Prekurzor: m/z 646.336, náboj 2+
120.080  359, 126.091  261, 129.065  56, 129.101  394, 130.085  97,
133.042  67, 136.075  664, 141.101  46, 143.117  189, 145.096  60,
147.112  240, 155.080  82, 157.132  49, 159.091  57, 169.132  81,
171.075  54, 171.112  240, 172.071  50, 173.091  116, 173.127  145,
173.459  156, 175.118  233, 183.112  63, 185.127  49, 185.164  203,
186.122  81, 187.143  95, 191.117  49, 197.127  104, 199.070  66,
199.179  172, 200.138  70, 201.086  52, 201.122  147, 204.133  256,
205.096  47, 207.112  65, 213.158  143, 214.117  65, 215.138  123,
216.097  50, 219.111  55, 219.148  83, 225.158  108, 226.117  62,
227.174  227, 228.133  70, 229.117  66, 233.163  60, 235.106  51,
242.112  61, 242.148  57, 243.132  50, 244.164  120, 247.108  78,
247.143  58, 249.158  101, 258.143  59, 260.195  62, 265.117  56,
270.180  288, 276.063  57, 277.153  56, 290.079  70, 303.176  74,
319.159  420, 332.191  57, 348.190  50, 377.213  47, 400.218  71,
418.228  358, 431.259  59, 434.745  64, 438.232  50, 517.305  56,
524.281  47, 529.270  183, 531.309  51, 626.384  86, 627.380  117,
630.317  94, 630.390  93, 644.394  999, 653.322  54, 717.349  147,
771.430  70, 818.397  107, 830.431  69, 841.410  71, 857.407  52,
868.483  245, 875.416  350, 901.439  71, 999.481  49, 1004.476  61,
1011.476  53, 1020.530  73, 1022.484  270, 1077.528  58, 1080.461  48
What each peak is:
120.080	immonium F
143.117	a2
171.112	b2
175.118	y1
270.180	b3
303.176	y2
529.270	y4
630.317	y5
717.349	y6
818.397	y7
857.407	y8-H2O
875.416	y8
1004.476	y9-H2O
1022.484	y9
Putative peptide: GLVFGTSTPEQR
Confidence in the match: 0.99
PTMs: none | Formula: C56H90N16O19 | Explained intensity: 21% | Backbone bonds with an ion: 9 of 11 | Measured neutral mass: 1290.657 Da | Stretches of unproven order: G1-L2, P9-E10

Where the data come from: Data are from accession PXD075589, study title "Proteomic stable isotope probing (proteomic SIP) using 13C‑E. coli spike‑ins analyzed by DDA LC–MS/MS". Sample conditions: organism: mouse gut microbiome with Escherichia coli spike-in; material: feces peptides spiked with E. coli peptides; treatment: 13C-labeled E. coli peptide spike-in; dose: 50 atom% 13C. Proteolytic enzyme: trypsin. The peptide ions were fragmented by HCD; the mass spectrometer was Orbitrap Fusion.